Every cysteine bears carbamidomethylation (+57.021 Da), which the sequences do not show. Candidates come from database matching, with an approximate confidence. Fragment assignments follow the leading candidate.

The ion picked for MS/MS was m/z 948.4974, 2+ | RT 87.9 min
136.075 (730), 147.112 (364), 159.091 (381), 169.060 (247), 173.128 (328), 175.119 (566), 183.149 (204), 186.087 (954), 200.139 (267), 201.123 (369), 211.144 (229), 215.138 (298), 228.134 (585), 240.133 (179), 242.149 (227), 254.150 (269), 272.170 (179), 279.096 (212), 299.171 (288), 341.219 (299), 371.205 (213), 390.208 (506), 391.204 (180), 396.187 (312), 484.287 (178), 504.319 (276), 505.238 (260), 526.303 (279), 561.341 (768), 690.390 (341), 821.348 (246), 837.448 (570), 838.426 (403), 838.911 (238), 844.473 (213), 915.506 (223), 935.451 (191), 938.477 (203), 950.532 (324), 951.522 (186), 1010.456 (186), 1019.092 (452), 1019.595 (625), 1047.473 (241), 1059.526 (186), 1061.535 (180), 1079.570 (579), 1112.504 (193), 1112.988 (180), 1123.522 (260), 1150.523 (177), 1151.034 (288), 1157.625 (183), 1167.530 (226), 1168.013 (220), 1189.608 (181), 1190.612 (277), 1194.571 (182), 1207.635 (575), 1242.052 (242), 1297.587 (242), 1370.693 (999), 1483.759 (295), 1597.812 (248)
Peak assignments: 147.112 y1, 504.319 y4, 561.341 y5, 690.390 y6, 837.448 y7, 950.532 y8, 1079.570 y9, 1207.635 y10, 1370.693 y11, 1483.759 y12, 1597.812 y13, 186.087 b2, 299.171 b3, 526.303 b5, 1190.612 y10-NH3, 169.060 b2-NH3, 396.187 b4-NH3, 1189.608 b10-NH3, 200.139 internal-LN-CO, 228.134 internal-LN, 242.149 internal-QL, 341.219 internal-LNL, 136.075 immonium Y
Sequence: GQLNLYQEIFEGPFLK [near certain, 99%]
Formula: C90H134N20O25
Calculated monoisotopic mass: 1894.9829 Da
Explained intensity: 48%
Backbone bonds with an ion: 12 of 15
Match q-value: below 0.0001
Organism: Nasonia vitripennis
Order taken from the database: G1-Q2, P13-L15

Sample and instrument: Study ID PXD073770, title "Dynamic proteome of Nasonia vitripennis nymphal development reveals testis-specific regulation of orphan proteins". The sample comes from Nasonia vitripennis. Digested with trypsin. Instrument: Q Exactive HF.